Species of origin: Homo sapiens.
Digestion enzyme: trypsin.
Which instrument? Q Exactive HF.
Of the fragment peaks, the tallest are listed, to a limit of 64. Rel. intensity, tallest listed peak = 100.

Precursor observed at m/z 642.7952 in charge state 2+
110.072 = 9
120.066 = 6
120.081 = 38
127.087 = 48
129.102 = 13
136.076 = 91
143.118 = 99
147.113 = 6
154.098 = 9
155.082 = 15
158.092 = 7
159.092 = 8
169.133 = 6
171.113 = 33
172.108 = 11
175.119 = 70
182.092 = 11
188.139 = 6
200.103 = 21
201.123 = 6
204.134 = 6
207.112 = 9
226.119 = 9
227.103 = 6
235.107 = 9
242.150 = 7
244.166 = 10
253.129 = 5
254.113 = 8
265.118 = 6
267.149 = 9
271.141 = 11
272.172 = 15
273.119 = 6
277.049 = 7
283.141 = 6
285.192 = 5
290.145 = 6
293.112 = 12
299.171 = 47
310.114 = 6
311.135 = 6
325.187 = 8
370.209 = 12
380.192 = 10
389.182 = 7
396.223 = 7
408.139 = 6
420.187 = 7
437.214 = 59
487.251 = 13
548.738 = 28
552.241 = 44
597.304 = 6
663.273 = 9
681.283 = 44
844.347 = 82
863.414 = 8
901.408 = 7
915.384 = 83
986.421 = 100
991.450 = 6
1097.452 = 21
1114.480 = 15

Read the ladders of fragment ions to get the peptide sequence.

From precursor m/z 642.7952 and charge 2+, the neutral mass comes to 1283.576 Da.

The y ions, taken from the C-terminus, build up from water plus a proton (19.018):
y1 175.119: +156.101 = R
y2 290.145: +115.026 = D
y3 437.214: +147.069 = F
y4 552.241: +115.027 = D
y5 681.283: +129.042 = E
y6 844.347: +163.064 = Y
y7 915.384: +71.037 = A
y8 986.421: +71.037 = A
y9 1114.480: +128.059 = Q
Difference between MH+ and the last y ion: 170.10 = maybe A + V, or G + L/I; order not shown

The b series goes from the N-terminus, and its starting value is a proton (1.007):
b2 171.113: +170.106 = maybe A + V, or G + L/I; order not shown
b3 299.171: +128.058 = Q
b4 370.209: +71.038 = A

From these steps alone: (170.106 Da)QAAYEDFDR.

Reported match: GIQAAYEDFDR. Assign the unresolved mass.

The gap of 170.106 is GI, calculated 170.106.
The peptide's calculated mass is 1283.578 Da.

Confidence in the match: high
Peak assignments:
175.119,y1 +R
290.145,y2 +D
437.214,y3 +F
552.241,y4 +D
681.283,y5 +E
844.347,y6 +Y
915.384,y7 +A
986.421,y8 +A
1114.480,y9 +Q
171.113,b2 +GI
299.171,b3 +Q
370.209,b4 +A
158.092,y1-NH3
273.119,y2-NH3
420.187,y3-NH3
663.273,y5-H2O
1097.452,y9-NH3
548.738,y9-H2O^2
143.118,a2
172.108,int QA-CO
200.103,int QA
207.112,int AY-CO
235.107,int AY
242.150,int IQ
265.118,int YE-CO
271.141,int QAA
293.112,int YE
408.139,int YED
120.081,imm F
136.076,imm Y